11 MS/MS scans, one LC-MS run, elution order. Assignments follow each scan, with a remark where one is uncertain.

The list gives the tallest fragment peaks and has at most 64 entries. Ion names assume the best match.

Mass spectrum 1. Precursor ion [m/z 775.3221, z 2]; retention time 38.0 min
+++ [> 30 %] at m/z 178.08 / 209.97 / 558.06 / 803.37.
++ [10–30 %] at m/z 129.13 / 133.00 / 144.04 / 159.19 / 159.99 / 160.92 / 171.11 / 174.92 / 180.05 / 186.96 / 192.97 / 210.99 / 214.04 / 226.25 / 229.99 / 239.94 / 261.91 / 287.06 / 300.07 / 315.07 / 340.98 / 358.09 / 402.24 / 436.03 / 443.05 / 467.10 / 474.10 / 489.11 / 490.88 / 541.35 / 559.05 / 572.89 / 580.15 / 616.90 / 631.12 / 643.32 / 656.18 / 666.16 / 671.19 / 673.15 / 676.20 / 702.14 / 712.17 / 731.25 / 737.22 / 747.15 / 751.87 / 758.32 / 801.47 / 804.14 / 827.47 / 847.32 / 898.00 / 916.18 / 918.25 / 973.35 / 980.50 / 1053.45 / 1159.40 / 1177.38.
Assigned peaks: y4 = 489.11; y7 = 803.37; b7 = 747.15; b2-H2O = 229.99; b3-H2O = 358.09; a1 = 133.00
Top candidate: C(cam)SQSGNLPGC(cam)QDNL (60%)

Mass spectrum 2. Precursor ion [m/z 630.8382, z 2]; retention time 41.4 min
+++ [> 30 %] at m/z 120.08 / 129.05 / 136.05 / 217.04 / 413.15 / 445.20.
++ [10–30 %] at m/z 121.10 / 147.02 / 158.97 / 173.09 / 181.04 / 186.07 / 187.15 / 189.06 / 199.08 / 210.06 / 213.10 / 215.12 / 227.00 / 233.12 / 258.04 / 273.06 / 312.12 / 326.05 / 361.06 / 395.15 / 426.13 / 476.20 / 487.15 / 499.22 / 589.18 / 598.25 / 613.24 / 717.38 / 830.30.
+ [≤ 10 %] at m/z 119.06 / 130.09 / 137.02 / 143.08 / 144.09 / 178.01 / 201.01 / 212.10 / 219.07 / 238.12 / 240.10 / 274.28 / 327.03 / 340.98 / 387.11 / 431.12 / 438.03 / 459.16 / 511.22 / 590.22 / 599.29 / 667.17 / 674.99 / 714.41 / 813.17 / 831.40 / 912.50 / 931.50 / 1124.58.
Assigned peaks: y1 = 120.08; y2 = 219.07; y4 = 445.20; y7 = 717.38; y8 = 830.30; y9 = 931.50; b2 = 217.04; b4 = 431.12; y2-H2O = 201.01; b2-H2O = 199.08; b3-H2O = 312.12; b4-H2O = 413.15; b11-NH3 = 1124.58; a2 = 189.06; b6-H2O or y6-NH3 = 613.24; y8 13C = 831.40
Top candidate: DTLTISGKPEVT (99%)
Formula: C54H93N13O21 | Theoretical neutral mass: 1259.6609 Da | Peptide ends: one end was not made by the enzyme

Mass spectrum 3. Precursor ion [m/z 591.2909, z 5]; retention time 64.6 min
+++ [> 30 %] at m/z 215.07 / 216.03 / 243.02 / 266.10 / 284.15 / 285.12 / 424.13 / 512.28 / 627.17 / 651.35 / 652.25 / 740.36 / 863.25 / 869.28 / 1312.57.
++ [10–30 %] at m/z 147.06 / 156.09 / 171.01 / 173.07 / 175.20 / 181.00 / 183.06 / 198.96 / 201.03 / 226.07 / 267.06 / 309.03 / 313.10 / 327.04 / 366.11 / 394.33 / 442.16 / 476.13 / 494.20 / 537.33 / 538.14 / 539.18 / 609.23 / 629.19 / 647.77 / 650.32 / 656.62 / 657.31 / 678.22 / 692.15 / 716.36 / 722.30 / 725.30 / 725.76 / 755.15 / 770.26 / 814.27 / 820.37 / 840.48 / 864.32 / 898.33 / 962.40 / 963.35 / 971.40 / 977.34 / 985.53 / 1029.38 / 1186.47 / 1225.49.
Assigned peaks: y1 = 147.06; y2 = 284.15; y4 = 512.28; y5 = 627.17; y6 = 740.36; y10 = 1225.49; y11 = 1312.57; y12^2 = 725.30; y14^2 = 863.25; y16^2 = 962.40; b2 = 243.02; b9 = 1029.38; b17^2 = 985.53; y2-H2O = 266.10; y4-H2O = 494.20; y5-H2O = 609.23; b7-H2O = 770.26; a2 = 215.07; b17^3 or y11^2 = 657.31; y12-H2O^2 or y18-H2O^3 = 716.36; y6-H2O or y18^3 = 722.30
Top candidate: IESQENSKLSQ(-nh3)EFHSLEDKLDLDHK (55%); alternatively IESQ(-nh3)ENSKLSQEFHSLEDKLDLDHK (10%); alternatively IESQEN(-nh3)SKLSQEFHSLEDKLDLDHK (10%)

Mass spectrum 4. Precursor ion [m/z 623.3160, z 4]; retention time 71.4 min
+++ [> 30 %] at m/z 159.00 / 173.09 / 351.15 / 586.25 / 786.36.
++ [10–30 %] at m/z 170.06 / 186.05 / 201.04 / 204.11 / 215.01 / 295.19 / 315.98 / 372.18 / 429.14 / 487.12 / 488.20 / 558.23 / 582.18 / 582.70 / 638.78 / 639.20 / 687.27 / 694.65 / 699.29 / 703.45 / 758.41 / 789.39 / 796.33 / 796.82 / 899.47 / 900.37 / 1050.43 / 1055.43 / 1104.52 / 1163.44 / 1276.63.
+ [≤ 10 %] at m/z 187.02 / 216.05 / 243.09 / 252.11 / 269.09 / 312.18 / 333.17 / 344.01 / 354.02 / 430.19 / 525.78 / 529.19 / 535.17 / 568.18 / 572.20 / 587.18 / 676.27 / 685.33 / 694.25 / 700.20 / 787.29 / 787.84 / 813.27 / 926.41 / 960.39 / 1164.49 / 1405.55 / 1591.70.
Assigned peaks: y2 = 204.11; y3 = 351.15; y4 = 488.20; y9 = 1050.43; y10 = 1163.44; y11 = 1276.63; y11^2 = 638.78; y12 = 1405.55; y12^2 = 703.45; y13 = 1591.70; y13^2 = 796.33; y16^2 = 960.39; b2 = 201.04; b6 = 572.20; b7 = 687.27; b8 = 786.36; b9 = 899.47; y2-H2O = 186.05; y3-H2O = 333.17; y12-H2O^2 = 694.25; a2 = 173.09; b16^3 or y10^2 = 582.70; y13-NH3^2 or y13-H2O^2 = 787.84; immonium W = 159.00; b8 13C = 787.29; b9 13C = 900.37; y10 13C = 1164.49
Top candidate: TVGGKEDVIWELLN(-nh3)HAQEHFGK (40%); alternatively TVGGKEDVIWELLNHAQ(-nh3)EHFGK (30%)

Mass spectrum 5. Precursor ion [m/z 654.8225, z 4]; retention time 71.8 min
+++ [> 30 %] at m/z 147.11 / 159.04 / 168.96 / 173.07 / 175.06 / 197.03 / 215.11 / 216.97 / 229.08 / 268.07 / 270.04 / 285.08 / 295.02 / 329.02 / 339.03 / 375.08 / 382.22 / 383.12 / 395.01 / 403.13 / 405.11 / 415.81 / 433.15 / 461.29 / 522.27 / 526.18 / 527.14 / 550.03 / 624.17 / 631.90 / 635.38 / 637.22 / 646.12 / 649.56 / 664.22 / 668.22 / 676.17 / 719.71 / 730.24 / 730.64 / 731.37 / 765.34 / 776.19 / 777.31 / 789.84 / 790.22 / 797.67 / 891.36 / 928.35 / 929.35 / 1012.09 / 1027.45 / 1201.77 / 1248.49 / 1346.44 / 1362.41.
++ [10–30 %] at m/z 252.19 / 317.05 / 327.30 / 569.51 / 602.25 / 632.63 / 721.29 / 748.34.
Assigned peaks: y1 = 175.06; y4 = 527.14; y5 = 664.22; y6 = 765.34; y7 = 928.35; y8 = 1027.45; y11 = 1362.41; y12^2 = 730.24; b3 = 403.13; y12-H2O^2 = 721.29; a3 = 375.08; a6 or y6-NH3 = 748.34
Top candidate: (carb)-MDIFLLPVANPDGYVYTHTHNR (85%)
Formula: C118H174N32O34S | Theoretical neutral mass: 2615.2591 Da

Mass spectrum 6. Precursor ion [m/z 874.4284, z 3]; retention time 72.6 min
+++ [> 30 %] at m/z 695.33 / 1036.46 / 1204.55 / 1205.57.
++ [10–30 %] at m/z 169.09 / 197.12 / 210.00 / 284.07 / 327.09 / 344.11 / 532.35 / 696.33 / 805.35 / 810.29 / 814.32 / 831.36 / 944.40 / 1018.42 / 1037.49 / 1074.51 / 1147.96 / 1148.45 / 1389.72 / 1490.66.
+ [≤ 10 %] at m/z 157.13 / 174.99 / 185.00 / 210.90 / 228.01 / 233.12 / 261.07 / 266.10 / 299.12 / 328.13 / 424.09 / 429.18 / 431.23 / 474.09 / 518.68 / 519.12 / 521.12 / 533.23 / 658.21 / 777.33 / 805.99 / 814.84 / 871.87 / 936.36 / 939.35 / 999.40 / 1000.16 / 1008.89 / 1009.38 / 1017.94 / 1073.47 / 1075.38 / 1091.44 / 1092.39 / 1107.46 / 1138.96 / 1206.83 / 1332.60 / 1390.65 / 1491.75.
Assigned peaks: y1 = 174.99; y4 = 532.35; y5 = 695.33; y6 = 810.29; y7 = 939.35; y8 = 1036.46; y8^2 = 518.68; y9 = 1107.46; y10 = 1204.55; y11 = 1332.60; y12 = 1389.72; y13 = 1490.66; y14^2 = 814.32; y15^2 = 871.87; y16^2 = 936.36; y17^2 = 1017.94; y18^2 = 1074.51; y19^2 = 1147.96; y21^3 = 831.36; b2 = 228.01; b3 = 327.09; b4 = 474.09; y1-H2O = 157.13; y14-H2O^2 = 805.35; y17-H2O^2 = 1008.89; y19-H2O^2 = 1138.96; b2-H2O = 210.00; a3 = 299.12; y4 13C = 533.23; y5 13C = 696.33; y8 13C = 1037.49; y10 13C = 1205.57; y12 13C = 1390.65; y13 13C = 1491.75
Top candidate: (carb)-SPVFLYEDHTGKPAPEDYPLFR (85%)
Formula: C122H173N29O36 | Theoretical neutral mass: 2620.2598 Da

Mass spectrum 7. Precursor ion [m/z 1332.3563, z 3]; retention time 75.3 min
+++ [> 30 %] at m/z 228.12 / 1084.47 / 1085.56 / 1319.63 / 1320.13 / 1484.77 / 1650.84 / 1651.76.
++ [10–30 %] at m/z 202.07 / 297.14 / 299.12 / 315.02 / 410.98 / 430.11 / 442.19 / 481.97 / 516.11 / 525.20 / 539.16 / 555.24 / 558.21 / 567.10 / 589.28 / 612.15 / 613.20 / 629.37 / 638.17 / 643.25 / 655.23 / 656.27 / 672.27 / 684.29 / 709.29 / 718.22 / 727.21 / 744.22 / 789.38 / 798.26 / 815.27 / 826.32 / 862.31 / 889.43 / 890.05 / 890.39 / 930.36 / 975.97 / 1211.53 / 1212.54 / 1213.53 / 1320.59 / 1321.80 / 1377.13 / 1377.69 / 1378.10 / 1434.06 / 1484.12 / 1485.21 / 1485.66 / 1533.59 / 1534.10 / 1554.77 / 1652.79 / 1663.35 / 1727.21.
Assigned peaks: y4 = 442.19; y5 = 589.28; y6 = 718.22; y7 = 789.38; y10 = 1084.47; y11 = 1212.54; y15 = 1650.84; y16^2 = 890.05; y25^2 = 1320.13; y26^2 = 1377.69; y27^2 = 1434.06; y28^2 = 1484.77; y29^2 = 1534.10; y33^2 = 1727.21; b2 = 228.12; b3 = 315.02; b6 = 672.27; b30^2 = 1554.77; b3-H2O = 297.14; b5-H2O = 525.20; b6-NH3 = 655.23; y10 13C = 1085.56; y11 13C = 1213.53; y15 13C = 1651.76
Top candidate: (carb)-AISNNEADAVTLDGGLVYEAGLKPNNLKPVVAEFHGTK (30%)

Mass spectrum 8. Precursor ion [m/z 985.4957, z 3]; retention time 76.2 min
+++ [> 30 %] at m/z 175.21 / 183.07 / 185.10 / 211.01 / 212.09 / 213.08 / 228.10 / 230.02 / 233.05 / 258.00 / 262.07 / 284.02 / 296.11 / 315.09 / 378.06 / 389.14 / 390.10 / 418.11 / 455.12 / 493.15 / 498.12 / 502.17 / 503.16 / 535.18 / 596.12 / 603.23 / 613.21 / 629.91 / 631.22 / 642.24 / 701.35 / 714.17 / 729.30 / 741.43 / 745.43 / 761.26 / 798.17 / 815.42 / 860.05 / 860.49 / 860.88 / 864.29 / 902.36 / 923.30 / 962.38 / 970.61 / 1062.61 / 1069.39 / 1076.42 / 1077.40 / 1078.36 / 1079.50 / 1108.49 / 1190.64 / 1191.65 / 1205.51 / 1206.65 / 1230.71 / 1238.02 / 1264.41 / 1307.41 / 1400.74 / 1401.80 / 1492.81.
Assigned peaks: y7 = 701.35; y8 = 815.42; y9 = 962.38; y10 = 1077.40; y11 = 1190.64; y13 = 1400.74; b4^2 = 230.02; b6 = 631.22; b9 = 902.36; b10^2 = 502.17; b13 = 1264.41; b6-H2O = 613.21; y10 13C = 1078.36; y11 13C = 1191.65; y13 13C = 1401.80
Top candidate: KQDSTAPSSTSSSSSDPILDFNISLAVAK with an M+1 precursor (90%)
Formula: C125H205N33O49 | Theoretical neutral mass: 2952.4564 Da

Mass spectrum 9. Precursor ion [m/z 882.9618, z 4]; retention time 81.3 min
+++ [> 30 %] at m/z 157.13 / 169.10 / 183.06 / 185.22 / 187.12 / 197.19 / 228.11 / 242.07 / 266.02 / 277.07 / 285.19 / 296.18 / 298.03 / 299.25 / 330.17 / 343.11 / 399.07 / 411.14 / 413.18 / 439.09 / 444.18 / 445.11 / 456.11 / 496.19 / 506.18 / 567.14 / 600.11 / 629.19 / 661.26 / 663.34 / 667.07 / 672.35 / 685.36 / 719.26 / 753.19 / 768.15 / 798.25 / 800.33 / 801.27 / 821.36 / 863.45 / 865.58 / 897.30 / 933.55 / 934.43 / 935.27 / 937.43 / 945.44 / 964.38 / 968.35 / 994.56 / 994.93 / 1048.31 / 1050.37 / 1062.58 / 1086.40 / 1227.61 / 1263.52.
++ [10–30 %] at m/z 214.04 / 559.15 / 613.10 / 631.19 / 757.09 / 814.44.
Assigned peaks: y6 = 661.26; y11 = 1227.61; y17^2 = 945.44; y18^2 = 994.56; b2 = 185.22; b6 = 629.19; b11 = 1086.40; b17^2 = 821.36; a2 = 157.13
Top candidate: AISNNEADAVTLDGGLVYEAGLKPNNLKPVVAEF (90%)
Formula: C157H250N40O52 | Theoretical neutral mass: 3527.8148 Da | Peptide ends: one end was not made by the enzyme

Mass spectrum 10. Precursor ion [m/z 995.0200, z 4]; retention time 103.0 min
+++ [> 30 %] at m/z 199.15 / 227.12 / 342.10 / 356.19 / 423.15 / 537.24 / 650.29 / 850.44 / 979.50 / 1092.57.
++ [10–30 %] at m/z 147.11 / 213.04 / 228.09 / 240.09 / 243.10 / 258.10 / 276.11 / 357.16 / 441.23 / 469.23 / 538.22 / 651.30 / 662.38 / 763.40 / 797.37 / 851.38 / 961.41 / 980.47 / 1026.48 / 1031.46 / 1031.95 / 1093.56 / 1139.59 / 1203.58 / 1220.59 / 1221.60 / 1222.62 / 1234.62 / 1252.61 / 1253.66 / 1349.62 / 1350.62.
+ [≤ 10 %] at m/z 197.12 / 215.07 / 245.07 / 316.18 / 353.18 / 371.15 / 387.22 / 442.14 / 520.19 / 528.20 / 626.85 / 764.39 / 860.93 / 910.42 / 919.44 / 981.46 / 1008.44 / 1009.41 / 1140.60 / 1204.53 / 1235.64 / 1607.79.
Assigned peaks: y1 = 147.11; y2 = 276.11; y3 = 423.15; y4 = 537.24; y5 = 650.29; y6 = 763.40; y7 = 850.44; y8 = 979.50; y9 = 1092.57; y10 = 1220.59; y11 = 1349.62; b2 = 227.12; b3 = 356.19; b4 = 469.23; b29^2 = 1607.79; y2-H2O = 258.10; y4-NH3 = 520.19; y8-H2O = 961.41; y10-NH3 = 1203.58; b9-H2O = 910.42; a2 = 199.15; a4 = 441.23; b3 13C = 357.16; y4 13C = 538.22; y5 13C = 651.30; y6 13C = 764.39; y7 13C = 851.38; y8 13C = 980.47; y9 13C = 1093.56; y10-NH3 13C = 1204.53; y10 13C = 1221.60; y11 13C = 1350.62
Top candidate: ILELPFASGTM(cam)SMLVLLPDEVSNLEQLESIINFEK (15%); alternatively ILELPFASGTMSM(cam)LVLLPDEVSNLEQLESIINFEK (15%)

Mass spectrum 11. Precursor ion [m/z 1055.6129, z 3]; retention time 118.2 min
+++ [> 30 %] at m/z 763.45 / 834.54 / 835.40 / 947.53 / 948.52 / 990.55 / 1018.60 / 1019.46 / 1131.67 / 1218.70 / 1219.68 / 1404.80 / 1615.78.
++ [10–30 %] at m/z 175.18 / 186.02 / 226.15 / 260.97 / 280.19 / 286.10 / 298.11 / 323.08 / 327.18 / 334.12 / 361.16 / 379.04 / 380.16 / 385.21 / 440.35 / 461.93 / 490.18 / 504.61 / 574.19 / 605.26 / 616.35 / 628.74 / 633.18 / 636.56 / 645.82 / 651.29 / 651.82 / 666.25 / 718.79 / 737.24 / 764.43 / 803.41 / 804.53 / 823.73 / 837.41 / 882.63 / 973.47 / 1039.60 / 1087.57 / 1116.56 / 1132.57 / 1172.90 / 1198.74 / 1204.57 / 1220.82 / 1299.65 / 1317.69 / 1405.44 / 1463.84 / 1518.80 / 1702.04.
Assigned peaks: no assignments
Top candidate: unknown

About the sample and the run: The digest was prepared with trypsin. Fragmentation technique: HCD. The fragment scans are low resolution (about ±0.5 m/z).